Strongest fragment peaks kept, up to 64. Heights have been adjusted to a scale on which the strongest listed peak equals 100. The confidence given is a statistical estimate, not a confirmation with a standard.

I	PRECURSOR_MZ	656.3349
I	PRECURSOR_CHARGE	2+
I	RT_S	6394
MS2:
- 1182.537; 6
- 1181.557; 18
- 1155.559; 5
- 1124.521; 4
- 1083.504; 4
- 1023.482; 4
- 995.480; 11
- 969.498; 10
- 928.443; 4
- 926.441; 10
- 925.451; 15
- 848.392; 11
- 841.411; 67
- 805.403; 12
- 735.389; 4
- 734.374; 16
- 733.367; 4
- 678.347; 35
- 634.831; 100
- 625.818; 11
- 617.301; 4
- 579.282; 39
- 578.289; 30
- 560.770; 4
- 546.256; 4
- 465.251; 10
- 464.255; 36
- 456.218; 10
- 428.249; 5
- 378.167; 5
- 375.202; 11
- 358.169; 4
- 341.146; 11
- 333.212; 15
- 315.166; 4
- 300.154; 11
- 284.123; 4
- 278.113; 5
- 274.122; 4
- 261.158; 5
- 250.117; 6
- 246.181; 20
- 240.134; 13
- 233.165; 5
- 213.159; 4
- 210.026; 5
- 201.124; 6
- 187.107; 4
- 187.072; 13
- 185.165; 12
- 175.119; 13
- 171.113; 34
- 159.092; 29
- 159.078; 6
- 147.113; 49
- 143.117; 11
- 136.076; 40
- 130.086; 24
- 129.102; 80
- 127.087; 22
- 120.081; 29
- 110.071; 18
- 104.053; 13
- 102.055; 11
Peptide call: (+43.01)-IGEKYVDMSVK, 99%
Calculated monoisotopic mass: 1310.6540 Da
Mass error: +0.9 ppm
Explained intensity: 49%
Bond coverage: 9 of 10
Protein's organism: Homo sapiens
Precursor neutral mass: 1310.655 Da
Residues whose order the peaks leave open: G2-E3
Fragment ions: 102.06 immonium E; 104.05 immonium M; 129.10 a1+; 130.09 y1-NH3+; 136.08 immonium Y; 147.11 y1+; 159.08 int(GE-CO); 187.07 int(GE); 187.11 int(SV); 246.18 y2+; 315.17 a3+; 333.21 y3+; 378.17 int(YVD); 464.26 y4+; 578.29 y10++; 579.28 y5+; 617.30 b5-NH3+; 678.35 y6+; 841.41 y7+; 969.50 y8+; 1155.56 y10+

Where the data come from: Taxonomy: Homo sapiens. The sample: strain: LoVo. Proteolysis was carried out with trypsin. Precursors were fragmented using HCD.